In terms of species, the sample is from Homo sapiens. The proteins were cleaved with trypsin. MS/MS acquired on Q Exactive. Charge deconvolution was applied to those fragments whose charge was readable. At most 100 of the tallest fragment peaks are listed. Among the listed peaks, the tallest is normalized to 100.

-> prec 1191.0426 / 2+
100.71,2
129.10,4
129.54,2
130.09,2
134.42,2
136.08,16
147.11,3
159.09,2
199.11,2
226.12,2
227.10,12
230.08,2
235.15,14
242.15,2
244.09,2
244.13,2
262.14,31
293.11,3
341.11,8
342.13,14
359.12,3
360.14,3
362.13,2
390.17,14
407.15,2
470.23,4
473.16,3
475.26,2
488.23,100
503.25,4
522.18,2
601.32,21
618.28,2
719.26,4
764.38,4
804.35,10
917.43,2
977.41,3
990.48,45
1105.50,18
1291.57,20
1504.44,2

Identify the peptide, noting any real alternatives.
VYENDDQLLWDPEYLPEDK (prob. 99%)

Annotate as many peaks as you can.
ion	m/z
y(1)-18	129.10
y(1)-17	130.09
Y immonium	136.08
y(1)	147.11
W immonium	159.09
internal PE-28	199.11
internal PE	227.10
internal ND	230.08
a(2)	235.15
internal QL	242.15
internal EN	244.09
y(2)-18	244.13
y(2)	262.14
internal YE	293.11
internal END-18	341.11
internal DPE	342.13
internal END	359.12
internal YEN	407.15
y(4)-18	470.23
internal NDDQ	473.16
y(4)	488.23
internal YEND	522.18
y(5)	601.32
b(6)-17	719.26
y(6)	764.38
y(8)	990.48
y(9)	1105.50
y(10)	1291.57

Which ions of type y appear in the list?
y1, y2, y4, y5, y6, y8, y9 and y10.

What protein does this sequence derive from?
Mesoderm induction early response protein 1 (MIER1, Q8N108), residues 205 to 223.

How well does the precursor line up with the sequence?
Theory gives m/z 1191.0446; the error is then -1.7 ppm.